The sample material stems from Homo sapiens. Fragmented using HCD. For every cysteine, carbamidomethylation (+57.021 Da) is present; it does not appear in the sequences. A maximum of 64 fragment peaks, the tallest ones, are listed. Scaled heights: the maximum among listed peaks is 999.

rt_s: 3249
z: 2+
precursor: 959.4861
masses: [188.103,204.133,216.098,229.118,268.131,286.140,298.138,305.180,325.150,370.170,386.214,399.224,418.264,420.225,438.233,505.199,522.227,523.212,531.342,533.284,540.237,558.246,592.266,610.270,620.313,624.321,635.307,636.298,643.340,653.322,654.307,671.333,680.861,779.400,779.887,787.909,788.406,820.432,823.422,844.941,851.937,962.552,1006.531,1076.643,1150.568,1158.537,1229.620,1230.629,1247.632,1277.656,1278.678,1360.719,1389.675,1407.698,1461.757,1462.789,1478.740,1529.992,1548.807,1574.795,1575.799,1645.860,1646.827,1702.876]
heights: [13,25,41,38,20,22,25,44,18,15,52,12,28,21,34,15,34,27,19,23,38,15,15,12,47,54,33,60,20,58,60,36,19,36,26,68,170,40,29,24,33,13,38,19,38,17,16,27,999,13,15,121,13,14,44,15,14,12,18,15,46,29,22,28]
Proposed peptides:
* NTGPSTLPGSSVSISFPNR (prob. 99%)
Theoretical neutral mass: 1916.9592 Da | Precursor error: -0.8 ppm | Share of listed intensity explained: 66% | Taxon: Homo sapiens
Peak assignments: 1247.63 y12; 1360.72 y13; 654.31 b7-NH3; 653.32 b7-H2O; 624.32 y12^2; 386.21 y3; 620.31 y5; 1461.76 y14; 216.10 b2; 820.43 y7; 540.24 b6-H2O; 1006.53 y9; 1150.57 y11; 671.33 b7; 851.94 y17^2; 1645.86 y16; 823.42 y16^2; 1702.88 y17; 1230.63 y12-NH3; 533.28 y4; 286.14 int. PST; 643.34 a7; 680.86 y13^2; 1548.81 y15; 1229.62 y12-H2O; 370.17 b4; 558.25 b6; 188.10 a2; 399.22 int. PSTL